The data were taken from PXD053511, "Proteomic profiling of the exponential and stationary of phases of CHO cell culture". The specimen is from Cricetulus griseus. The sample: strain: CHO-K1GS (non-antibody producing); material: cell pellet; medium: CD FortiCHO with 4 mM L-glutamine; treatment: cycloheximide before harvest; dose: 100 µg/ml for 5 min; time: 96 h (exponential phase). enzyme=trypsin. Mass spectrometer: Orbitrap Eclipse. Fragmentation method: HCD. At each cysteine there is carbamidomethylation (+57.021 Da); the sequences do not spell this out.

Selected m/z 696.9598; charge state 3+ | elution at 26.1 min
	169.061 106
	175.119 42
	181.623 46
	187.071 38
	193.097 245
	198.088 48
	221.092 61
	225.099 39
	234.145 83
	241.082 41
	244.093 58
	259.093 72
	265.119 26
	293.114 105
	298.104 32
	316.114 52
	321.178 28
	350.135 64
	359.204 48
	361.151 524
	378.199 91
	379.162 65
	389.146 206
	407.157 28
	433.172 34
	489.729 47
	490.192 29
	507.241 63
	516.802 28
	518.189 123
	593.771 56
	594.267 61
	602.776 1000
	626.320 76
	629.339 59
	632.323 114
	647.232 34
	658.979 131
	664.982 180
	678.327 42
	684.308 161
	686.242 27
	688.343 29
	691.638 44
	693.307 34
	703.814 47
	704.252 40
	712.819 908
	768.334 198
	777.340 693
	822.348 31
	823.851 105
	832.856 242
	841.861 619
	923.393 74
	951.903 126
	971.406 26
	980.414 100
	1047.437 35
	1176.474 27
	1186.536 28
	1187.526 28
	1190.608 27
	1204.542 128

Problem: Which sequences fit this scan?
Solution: EGGYEEGYPEREGEEGSSK (confident)

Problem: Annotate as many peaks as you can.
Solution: 602.776 [y11++] | 712.819 [y13++] | 777.340 [y14++] | 841.861 [y15++] | 193.097 [internal-GY-CO] | 832.856 [y15-H2O++] | 389.146 [b4-H2O+] | 768.334 [y14-H2O++] | 684.308 [y12++] | 1204.542 [y11+] | 951.903 [y17++] | 518.189 [b5-H2O+] | 169.061 [b2-H2O+] | 293.114 [internal-YE] | 980.414 [y18++] | 378.199 [y4+] | 234.145 [y2+] | 923.393 [y16++] | 259.093 [internal-EE] | 379.162 [a4+] | 350.135 [internal-GYE] | 507.241 [y5+] | 221.092 [internal-GY] | 594.267 [y11-NH3++] | 244.093 [b3+] | 593.771 [y11-H2O++] | 316.114 [internal-EEG] | 489.729 [y9++] | 703.814 [y13-H2O++] | 241.082 [internal-EE-H2O] | 704.252 [b7-H2O+] | 187.071 [b2+] | 693.307 [y7+] | 647.232 [b6-H2O+] | 298.104 [internal-EEG-H2O] | 822.348 [y8+] | 1187.526 [y11-NH3+] | 321.178 [y3+] | 407.157 [b4+] | 1186.536 [y11-H2O+] | 971.406 [y18-H2O++] | 265.119 [internal-YE-CO]

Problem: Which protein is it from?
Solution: Putative HIV Tat-specific factor 1 like protein (H671_xg20250, A0A061HUR0), residues 456 to 474; it is shared, with other genes numbering 3.

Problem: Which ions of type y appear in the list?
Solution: y2, y3, y4, y5, y7, y8, y9, y11, y12, y13, y14, y15, y16, y17 and y18.

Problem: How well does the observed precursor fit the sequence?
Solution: Taking 696.9591 as the calculated m/z, the error equals +0.9 ppm.

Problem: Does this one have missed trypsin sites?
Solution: Yes, 1; the enzyme did not cut after R11.